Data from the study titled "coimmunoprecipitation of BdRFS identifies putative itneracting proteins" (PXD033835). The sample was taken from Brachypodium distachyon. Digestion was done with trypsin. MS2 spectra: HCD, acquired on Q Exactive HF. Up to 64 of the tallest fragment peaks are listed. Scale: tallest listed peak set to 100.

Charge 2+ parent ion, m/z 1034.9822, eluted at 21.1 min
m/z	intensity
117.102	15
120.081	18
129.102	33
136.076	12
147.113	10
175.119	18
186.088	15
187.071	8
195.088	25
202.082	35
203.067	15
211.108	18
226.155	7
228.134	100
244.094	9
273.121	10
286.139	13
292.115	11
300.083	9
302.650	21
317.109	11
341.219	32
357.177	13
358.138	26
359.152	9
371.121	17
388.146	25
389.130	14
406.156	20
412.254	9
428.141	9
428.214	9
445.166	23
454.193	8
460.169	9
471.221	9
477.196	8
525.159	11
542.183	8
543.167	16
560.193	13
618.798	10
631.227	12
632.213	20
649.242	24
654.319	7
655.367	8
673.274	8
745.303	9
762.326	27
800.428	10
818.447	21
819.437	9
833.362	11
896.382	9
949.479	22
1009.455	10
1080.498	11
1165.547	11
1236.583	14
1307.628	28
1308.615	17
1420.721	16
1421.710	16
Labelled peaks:
* 292.115 = y3 +SDA
* 406.156 = y4 +N
* 477.196 = y5 +A
* 649.242 = y7 +GD
* 762.326 = y8 +L
* 833.362 = y9 +A
* 228.134 = b2 +VQ
* 341.219 = b3 +L
* 412.254 = b4 +A
* 818.447 = b7 +DKY
* 949.479 = b8 +M
* 1165.547 = b10 +SE
* 1236.583 = b11 +A
* 618.798 = b11(2+)
* 1307.628 = b12 +A
* 654.319 = b12(2+)
* 1420.721 = b13 +L
* 187.071 = y2-H2O
* 388.146 = y4-H2O
* 389.130 = y4-NH3
* 460.169 = y5-NH3
* 631.227 = y7-H2O
* 632.213 = y7-NH3
* 745.303 = y8-NH3
* 211.108 = b2-NH3
* 800.428 = b7-H2O
* 186.088 = AN internal
* 202.082 = NS internal
* 203.067 = SD internal
* 244.094 = GDA internal
* 273.121 = ANS internal
* 286.139 = LGD internal
* 317.109 = NSD internal
* 357.177 = ALGD internal
* 358.138 = GDAN internal
* 428.214 = QLAD internal
* 136.076 = imm Y
Match: VQLADKYMSEAALGDANSDA (0.99)
Monoisotopic mass: 2067.9419 Da
Mass error: +3.8 ppm
Explained intensity: 64%
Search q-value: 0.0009
From protein: Ribulose bisphosphate carboxylase/oxygenase activase, chloroplastic (LOC100836073, I1IJ15)
Precursor neutral mass: 2067.950 Da
Residues whose order the peaks leave open: V1-Q2, D5-Y7, S9-E10, G14-D15, S18-A20